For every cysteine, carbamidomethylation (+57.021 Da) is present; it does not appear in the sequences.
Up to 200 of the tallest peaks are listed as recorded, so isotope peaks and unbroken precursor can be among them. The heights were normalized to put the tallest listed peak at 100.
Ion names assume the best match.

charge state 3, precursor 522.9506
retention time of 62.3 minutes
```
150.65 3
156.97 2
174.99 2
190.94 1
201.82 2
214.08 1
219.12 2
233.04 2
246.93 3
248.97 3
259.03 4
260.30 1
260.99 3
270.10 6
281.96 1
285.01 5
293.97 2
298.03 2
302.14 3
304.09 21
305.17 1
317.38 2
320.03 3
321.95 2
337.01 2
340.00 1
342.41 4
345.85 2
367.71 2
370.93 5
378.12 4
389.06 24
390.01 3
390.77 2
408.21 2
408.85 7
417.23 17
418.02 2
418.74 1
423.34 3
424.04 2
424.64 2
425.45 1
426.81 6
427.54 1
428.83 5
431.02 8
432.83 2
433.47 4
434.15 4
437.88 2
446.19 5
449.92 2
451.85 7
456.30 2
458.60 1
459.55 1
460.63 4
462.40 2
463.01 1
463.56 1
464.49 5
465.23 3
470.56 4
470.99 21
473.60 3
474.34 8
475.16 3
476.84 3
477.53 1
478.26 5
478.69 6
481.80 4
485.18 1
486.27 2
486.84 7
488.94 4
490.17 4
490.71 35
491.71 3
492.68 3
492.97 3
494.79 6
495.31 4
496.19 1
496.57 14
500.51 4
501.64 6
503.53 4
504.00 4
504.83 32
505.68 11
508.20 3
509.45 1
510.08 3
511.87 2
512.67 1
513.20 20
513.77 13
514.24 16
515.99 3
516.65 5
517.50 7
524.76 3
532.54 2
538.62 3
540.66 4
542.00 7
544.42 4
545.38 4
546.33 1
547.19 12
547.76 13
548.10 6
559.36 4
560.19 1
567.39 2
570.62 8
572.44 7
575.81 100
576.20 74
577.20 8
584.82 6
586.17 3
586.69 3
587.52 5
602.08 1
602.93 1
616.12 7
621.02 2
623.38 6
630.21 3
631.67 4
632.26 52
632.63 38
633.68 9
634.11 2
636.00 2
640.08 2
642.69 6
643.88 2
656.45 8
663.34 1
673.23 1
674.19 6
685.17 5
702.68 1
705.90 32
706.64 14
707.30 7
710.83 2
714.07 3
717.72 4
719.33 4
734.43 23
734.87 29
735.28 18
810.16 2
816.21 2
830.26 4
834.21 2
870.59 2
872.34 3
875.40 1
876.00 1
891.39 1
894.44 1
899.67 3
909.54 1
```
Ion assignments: 478.26 y4; 490.71 y9++; 547.76 y10++ +L; 575.81 y11++ +G; 632.26 y12++ +I; 705.90 y13++ +F; 470.99 y13+++; 734.87 y14++ +G; 304.09 b3 +VGF; 417.23 b4 +I; 474.34 b5 +G; 475.16 b5 isotope
Interpretation: VGFIGLGIM[Oxidation]GKPM[Oxidation]SK
P(correct): 99%
PTMs: oxidation on M9 and oxidation on M13; Elemental formula: C70H119N17O19S2; Monoisotopic mass: 1565.8310 Da; Precursor error: -0.6 ppm; Bond coverage: 7 of 14; From protein: 2-hydroxy-3-oxopropionate reductase (garR, P0ABQ2); Protein positions: 3-17; Residues the ladder does not order: G7-K11, P12-K15

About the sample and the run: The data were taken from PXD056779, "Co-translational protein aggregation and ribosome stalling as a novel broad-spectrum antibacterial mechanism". Sample origin: Escherichia coli. Conditions of this sample: material: cells. The peptides result from digestion with trypsin. Measurements were performed with LTQ Orbitrap Elite as the instrument. Low-resolution MS/MS; allow 0.5 m/z on fragment masses.